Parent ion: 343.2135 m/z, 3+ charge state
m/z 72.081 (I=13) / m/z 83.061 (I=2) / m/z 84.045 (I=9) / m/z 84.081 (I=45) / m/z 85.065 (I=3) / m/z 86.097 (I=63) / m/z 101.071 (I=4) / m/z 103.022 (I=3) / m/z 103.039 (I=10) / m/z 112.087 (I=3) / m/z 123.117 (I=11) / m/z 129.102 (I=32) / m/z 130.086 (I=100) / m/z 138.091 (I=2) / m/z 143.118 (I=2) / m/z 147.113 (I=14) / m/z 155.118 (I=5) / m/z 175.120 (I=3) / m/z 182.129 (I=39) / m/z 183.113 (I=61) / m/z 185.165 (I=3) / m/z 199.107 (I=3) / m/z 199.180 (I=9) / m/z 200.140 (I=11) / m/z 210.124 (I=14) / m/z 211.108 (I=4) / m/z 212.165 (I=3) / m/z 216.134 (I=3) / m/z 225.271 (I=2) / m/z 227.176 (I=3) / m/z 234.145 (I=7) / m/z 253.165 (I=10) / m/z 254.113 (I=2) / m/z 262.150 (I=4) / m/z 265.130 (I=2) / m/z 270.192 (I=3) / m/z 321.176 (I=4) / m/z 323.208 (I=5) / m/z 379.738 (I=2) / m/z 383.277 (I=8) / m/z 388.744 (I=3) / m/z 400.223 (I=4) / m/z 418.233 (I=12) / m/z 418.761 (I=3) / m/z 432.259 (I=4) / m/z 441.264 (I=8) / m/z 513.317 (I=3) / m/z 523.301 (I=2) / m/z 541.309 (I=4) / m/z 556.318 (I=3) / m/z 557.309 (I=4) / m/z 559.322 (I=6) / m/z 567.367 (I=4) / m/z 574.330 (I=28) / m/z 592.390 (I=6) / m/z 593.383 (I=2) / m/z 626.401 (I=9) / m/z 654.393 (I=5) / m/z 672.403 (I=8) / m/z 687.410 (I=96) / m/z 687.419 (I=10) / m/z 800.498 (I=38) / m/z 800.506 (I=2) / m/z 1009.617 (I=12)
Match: QVLIRPSSK [0.50]; or QVLLRPSSK [0.50]
Neutral mass: 1026.619 Da
Peak assignments (best match): 147.11 (y1) | 234.15 (y2) | 321.18 (y3) | 418.23 (y4) | 574.33 (y5) | 687.42 (y6) | 800.50 (y7) | 441.26 (b8 2+) | 129.10 (y1-H2O) | 130.09 (y1-NH3) | 216.13 (y2-H2O) | 400.22 (y4-H2O) | 556.32 (y5-H2O) | 557.31 (y5-NH3) | 210.12 (b2-H2O) | 211.11 (b2-NH3) | 323.21 (b3-H2O) | 592.39 (b5-H2O) | 593.38 (b5-NH3) | 388.74 (b7-H2O 2+) | 432.26 (b8-H2O 2+) | 101.07 (a1) | 200.14 (a2) | 199.18 (int. LI-CO) | 227.18 (int. LI) | 270.19 (int. IR) | 383.28 (int. LIR) | 72.08 (immonium V) | 84.05 (immonium Q-NH3) | 84.08 (immonium K-NH3) | 86.10 (immonium L/I) | 112.09 (immonium R-NH3)

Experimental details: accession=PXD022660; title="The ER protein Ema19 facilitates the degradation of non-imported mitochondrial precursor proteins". Species listed for the study: Chlamydomonas reinhardtii and Saccharomyces cerevisiae. Digest: trypsin. Recorded on Q Exactive HF. Peaks come from MaxQuant's processed lists, in which most multiply charged fragments are given as 1+.